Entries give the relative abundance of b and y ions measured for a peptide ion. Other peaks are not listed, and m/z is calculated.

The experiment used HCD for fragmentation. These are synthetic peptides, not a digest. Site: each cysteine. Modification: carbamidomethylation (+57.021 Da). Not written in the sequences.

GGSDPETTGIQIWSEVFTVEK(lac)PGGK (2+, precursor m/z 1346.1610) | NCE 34
115.050 (12) <b2>
147.113 (45) <y1>
204.134 (77) <y2>
261.156 (100) <y3>
317.109 (36) <b4>
358.208 (999) <y4>
414.162 (21) <b5>
543.205 (56) <b6>
558.325 (244) <y5>
644.252 (55) <b7>
687.367 (115) <y6>
745.300 (63) <b8>
786.436 (82) <y7>
802.321 (51) <b9>
887.483 (98) <y8>
915.405 (59) <b10>
1034.552 (125) <y9>
1043.464 (37) <b11>
1133.620 (47) <y10>
1156.548 (33) <b12>
1342.627 (32) <b13>
1349.695 (95) <y12>
1535.774 (137) <y13>
1648.858 (48) <y14>
1776.917 (49) <y15>

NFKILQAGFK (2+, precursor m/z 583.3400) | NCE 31
147.113 (999) <y1>
262.119 (190) <b2>
294.181 (202) <y2>
351.203 (164) <y3>
390.214 (126) <b3>
422.240 (228) <y4>
452.784 (455) <y8²⁺>
503.298 (316) <b4>
526.319 (215) <y9²⁺>
550.298 (177) <y5>
663.382 (645) <y6>
776.466 (797) <y7>
904.561 (544) <y8>

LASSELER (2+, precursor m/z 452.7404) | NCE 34
175.119 (451) <y1>
185.128 (245) <b2>
272.160 (11) <b3>
304.162 (78) <y2>
417.246 (149) <y3>
546.288 (173) <y4>
633.320 (193) <y5>
720.352 (999) <y6>
791.389 (501) <y7>

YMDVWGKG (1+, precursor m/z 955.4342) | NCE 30
204.134 (210) <y2>
261.156 (300) <y3>
295.111 (250) <b2>
410.138 (999) <b3>
447.235 (629) <y4>
509.206 (260) <b4>
546.303 (120) <y5>
661.330 (100) <y6>
695.286 (140) <b5>
752.307 (210) <b6>

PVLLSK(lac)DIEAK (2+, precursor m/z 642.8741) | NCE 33
147.113 (130) <y1>
197.128 (943) <b2>
218.150 (177) <y2>
288.155 (48) <y5²⁺>
310.213 (467) <b3>
347.193 (101) <y3>
413.239 (14) <b7²⁺>
423.297 (67) <b4>
460.277 (170) <y4>
488.271 (44) <y8²⁺>
510.329 (19) <b5>
544.814 (16) <y9²⁺>
575.304 (124) <y5>
775.420 (136) <y6>
825.472 (84) <b7>
862.452 (659) <y7>
975.536 (598) <y8>
1067.598 (18) <b9>
1088.620 (999) <y9>
1187.688 (175) <y10>

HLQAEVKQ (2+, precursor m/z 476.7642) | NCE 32
147.076 (799) <y1>
251.150 (999) <b2>
275.171 (390) <y2>
379.209 (280) <b3>
450.246 (310) <b4>
579.289 (859) <b5>
678.357 (599) <b6>
702.378 (210) <y6>
815.462 (180) <y7>

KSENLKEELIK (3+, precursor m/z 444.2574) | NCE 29
147.113 (410) <y1>
216.134 (10) <b2>
260.197 (100) <y2>
345.177 (20) <b3>
373.281 (50) <y3>
380.234 (50) <y6²⁺>
415.224 (20) <b7²⁺>
436.776 (30) <y7²⁺>
459.220 (40) <b4>
479.746 (70) <b8²⁺>
493.798 (100) <y8²⁺>
502.324 (80) <y4>
536.288 (150) <b9²⁺>
558.319 (80) <y9²⁺>
572.304 (130) <b5>
592.830 (100) <b10²⁺>
601.835 (999) <y10²⁺>
631.366 (330) <y5>
700.399 (30) <b6>
759.461 (130) <y6>
829.441 (10) <b7>
872.545 (30) <y7>
958.484 (20) <b8>
986.588 (30) <y8>
1071.568 (40) <b9>

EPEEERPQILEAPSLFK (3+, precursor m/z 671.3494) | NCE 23
147.113 (70) <y1>
227.103 (20) <b2>
294.181 (110) <y2>
296.179 (130) <y5²⁺>
331.697 (60) <y6²⁺>
396.219 (20) <y7²⁺>
407.265 (20) <y3>
452.761 (190) <y8²⁺>
494.297 (40) <y4>
509.303 (30) <y9²⁺>
573.332 (20) <y10²⁺>
591.350 (669) <y5>
621.858 (220) <y11²⁺>
662.387 (599) <y6>
699.909 (430) <y12²⁺>
711.349 (10) <b12²⁺>
764.430 (490) <y13²⁺>
791.430 (999) <y7>
828.951 (330) <y14²⁺>
893.473 (290) <y15²⁺>
904.514 (480) <y8>
933.468 (20) <b16²⁺>
941.999 (80) <y16²⁺>
1017.598 (90) <y9>
1145.656 (10) <y10>

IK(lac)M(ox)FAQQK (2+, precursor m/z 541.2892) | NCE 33
147.113 (311) <y1>
275.171 (201) <y2>
314.207 (650) <b2>
403.230 (126) <y3>
461.243 (78) <b3>
474.267 (268) <y4>
484.747 (454) <y7²⁺>
608.311 (69) <b4>
621.336 (475) <y5>
679.348 (45) <b5>
768.371 (999) <y6>
968.487 (475) <y7>